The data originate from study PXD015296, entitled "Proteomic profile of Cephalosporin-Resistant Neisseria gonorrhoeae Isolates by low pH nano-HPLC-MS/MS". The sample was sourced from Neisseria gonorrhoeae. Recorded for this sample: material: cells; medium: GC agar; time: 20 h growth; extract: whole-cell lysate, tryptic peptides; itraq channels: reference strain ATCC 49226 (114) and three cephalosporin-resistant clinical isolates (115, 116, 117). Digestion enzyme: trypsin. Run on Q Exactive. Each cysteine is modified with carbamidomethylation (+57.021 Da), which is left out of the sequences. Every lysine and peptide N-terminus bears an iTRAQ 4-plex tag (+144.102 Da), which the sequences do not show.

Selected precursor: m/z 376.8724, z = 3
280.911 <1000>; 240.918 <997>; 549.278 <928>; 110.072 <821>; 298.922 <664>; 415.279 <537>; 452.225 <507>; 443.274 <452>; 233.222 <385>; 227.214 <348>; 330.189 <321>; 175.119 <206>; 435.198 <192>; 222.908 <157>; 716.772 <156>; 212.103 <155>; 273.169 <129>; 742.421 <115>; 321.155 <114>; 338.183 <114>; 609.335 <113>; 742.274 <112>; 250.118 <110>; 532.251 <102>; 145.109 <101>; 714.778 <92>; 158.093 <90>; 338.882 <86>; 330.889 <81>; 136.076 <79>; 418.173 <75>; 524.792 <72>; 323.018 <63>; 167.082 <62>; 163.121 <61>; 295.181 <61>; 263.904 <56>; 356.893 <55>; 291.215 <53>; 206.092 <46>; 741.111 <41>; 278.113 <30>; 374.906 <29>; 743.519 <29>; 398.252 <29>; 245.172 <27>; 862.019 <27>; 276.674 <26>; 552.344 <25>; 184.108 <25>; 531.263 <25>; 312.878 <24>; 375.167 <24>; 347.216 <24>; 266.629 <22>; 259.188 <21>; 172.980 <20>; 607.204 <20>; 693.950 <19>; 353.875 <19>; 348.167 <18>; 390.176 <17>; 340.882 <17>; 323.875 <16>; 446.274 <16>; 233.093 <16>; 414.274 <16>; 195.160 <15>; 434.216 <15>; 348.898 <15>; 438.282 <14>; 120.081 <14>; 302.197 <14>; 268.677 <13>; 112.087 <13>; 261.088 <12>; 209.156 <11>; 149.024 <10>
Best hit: QGIHPNYR
Confidence in the match: 99%
Monoisotopic mass: 1127.5958 Da
Error: -0.4 ppm
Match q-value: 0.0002
Protein: Large ribosomal subunit protein bL31 (rpmE, Q5F513)
Organism: Neisseria gonorrhoeae
Observed mass: 1127.595 Da
Stretches of unproven order: none
Ions assigned: 175.12 (y1+), 338.18 (y2+), 452.23 (y3+), 549.28 (y4+), 273.17 (b1+), 330.19 (b2+), 443.27 (b3+), 158.09 (y1-NH3+), 321.16 (y2-NH3+), 434.22 (y3-H2O+), 435.20 (y3-NH3+), 532.25 (y4-NH3+), 266.63 (y4-NH3++), 245.17 (a1+), 302.20 (a2+), 415.28 (a3+), 184.11 (internal PN-CO), 212.10 (internal PN), 250.12 (internal NY-CO), 278.11 (internal NY), 375.17 (internal PNY), 110.07 (imm H), 112.09 (imm R-NH3), 136.08 (imm Y), 145.11 (cleaved tag)